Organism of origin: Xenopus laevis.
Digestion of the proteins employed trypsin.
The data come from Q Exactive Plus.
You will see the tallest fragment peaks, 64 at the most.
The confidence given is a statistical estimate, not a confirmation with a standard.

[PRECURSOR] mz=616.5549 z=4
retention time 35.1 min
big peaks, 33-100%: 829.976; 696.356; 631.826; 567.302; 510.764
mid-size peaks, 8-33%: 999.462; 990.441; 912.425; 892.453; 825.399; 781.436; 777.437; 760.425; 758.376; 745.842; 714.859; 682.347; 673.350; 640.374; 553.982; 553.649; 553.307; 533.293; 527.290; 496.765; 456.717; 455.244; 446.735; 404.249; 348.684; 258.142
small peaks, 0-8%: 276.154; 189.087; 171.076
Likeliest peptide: RIQEIHDQLETTSSEYEKEK
Probability: 99%
Modified residues: none | Calculated mass: 2462.1925 Da | Share of listed intensity explained: 78% | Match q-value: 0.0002
Fragment annotation:
ion	m/z
y2	276.15
y3	404.25
y4	533.29
y5	696.36
y5++	348.68
y6	825.40
y7	912.43
y7++	456.72
y8	999.46
b4	527.29
b5	640.37
b6	777.44
b7	892.45
b7++	446.74
b8++	510.76
b9++	567.30
b10++	631.83
b11++	682.35
b11+++	455.24
y2-H2O	258.14
b11-H2O++	673.35
int. TS-H2O	171.08
int. TS	189.09